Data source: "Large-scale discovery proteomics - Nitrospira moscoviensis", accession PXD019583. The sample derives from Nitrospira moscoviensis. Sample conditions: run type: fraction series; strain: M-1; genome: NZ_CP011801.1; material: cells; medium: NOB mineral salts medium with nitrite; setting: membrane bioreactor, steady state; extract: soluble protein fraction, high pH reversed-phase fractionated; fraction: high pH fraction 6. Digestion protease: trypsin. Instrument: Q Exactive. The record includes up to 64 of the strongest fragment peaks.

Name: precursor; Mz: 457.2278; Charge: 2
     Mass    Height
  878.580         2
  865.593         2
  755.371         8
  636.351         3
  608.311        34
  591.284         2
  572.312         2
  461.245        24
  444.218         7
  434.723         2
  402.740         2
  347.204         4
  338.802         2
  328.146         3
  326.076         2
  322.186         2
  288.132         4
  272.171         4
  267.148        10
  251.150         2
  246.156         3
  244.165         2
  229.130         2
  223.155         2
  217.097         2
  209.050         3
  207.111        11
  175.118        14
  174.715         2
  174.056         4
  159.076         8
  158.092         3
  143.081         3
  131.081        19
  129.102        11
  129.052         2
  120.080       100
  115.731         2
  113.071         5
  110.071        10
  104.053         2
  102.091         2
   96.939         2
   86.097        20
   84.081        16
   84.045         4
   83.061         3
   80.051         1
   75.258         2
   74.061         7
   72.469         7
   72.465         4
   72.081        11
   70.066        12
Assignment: ASFFNTAR
ID confidence: near certain, 99%
Elemental formula: C41H60N12O12
Mass error: -4.7 ppm
Matched intensity: 57%
Cleavages seen: 6 of 7
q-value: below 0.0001
Taxon: Nitrospira moscoviensis
Measured neutral mass: 912.441 Da
Interpreted peaks: 175.118 y1 | 246.156 y2 | 347.204 y3 | 461.245 y4 | 608.311 y5 | 755.371 y6 | 159.076 b2 | 158.092 y1-NH3 | 229.130 y2-NH3 | 444.218 y4-NH3 | 591.284 y5-NH3 | 288.132 b3-H2O | 131.081 a2 | 74.061 imm T | 120.080 imm F